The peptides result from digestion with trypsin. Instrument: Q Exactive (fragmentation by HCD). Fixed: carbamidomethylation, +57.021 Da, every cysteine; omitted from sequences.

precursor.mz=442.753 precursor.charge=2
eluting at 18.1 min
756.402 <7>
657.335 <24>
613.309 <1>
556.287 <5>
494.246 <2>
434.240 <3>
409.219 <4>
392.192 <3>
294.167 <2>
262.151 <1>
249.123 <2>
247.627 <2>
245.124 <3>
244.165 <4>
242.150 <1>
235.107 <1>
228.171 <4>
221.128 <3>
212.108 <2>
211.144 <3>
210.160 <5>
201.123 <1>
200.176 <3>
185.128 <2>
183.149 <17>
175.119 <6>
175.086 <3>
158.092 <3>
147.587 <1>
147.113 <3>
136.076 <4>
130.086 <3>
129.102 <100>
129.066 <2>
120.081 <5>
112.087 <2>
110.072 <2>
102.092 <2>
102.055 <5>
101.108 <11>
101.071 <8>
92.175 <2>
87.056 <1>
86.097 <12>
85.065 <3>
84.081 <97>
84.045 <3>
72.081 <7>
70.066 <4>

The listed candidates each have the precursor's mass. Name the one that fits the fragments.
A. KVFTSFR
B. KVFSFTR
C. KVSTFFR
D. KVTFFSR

D

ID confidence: very strong, 99%
Peak identities:
- V immonium, 72.08
- K-NH3 immonium, 84.08
- a1, 101.11
- R-NH3 immonium, 112.09
- F immonium, 120.08
- y1-NH3, 158.09
- y1, 175.12
- a2, 200.18
- b2-H2O, 210.16
- b2-NH3, 211.14
- b2, 228.17
- y2-NH3, 245.12
- y2, 262.15
- y3-NH3, 392.19
- y3, 409.22
- parent-NH3++, 434.24
- y4, 556.29
- y5, 657.34
- y6, 756.40